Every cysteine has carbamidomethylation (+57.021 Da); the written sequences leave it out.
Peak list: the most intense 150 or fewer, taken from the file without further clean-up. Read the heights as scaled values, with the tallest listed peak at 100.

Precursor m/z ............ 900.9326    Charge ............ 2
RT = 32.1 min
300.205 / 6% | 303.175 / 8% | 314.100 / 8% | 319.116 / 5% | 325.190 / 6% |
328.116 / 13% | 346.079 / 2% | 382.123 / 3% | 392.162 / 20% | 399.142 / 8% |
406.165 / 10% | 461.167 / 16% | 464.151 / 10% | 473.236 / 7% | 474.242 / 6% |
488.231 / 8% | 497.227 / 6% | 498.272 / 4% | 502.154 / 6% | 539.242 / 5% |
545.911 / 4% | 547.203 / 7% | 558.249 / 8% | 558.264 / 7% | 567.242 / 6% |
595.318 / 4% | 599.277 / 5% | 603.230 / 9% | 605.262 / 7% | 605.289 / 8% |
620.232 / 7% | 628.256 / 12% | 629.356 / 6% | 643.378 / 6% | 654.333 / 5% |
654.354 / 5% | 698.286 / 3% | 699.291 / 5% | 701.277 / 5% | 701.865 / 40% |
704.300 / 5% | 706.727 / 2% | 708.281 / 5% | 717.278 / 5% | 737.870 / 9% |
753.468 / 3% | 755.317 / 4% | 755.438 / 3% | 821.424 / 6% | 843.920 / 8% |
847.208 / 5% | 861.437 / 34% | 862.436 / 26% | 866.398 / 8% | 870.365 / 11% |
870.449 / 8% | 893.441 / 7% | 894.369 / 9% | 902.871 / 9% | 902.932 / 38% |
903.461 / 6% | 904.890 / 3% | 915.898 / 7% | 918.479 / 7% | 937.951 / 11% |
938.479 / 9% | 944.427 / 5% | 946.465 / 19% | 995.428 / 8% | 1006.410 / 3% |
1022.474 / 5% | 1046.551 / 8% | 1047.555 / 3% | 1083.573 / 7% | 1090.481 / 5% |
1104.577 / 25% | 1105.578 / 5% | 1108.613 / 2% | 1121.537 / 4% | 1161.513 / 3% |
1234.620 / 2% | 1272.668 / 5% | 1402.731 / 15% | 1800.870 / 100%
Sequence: DPDAPAMGALTGTQTQAR 90%
Modifications: none | Molecular formula: C73H121N23O28S | Precursor error: +1.9 ppm | Explained intensity: 25% | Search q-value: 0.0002 | Protein's organism: Caulobacter vibrioides
Peak annotations:
  1046.551 y10+
  1234.620 y12+ +MG
  1402.731 y14+ +PA
  701.865 y14++
  328.116 b3+ +DPD
  567.242 b6+ +APA
  698.286 b7+ +M
  755.317 b8+ +G
  1022.474 b11-H2O+
  1800.870 p+
  1047.555 y10+ M+1

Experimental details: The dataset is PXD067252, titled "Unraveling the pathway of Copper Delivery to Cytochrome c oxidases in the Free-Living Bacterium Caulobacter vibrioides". The origin of the sample is Caulobacter vibrioides NA1000. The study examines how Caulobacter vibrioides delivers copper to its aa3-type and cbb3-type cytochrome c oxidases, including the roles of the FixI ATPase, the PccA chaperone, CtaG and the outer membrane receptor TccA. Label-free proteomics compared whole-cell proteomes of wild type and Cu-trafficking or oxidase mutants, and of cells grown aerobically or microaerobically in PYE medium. Proteolysis was carried out with trypsin. The instrument in this experiment was timsTOF Pro.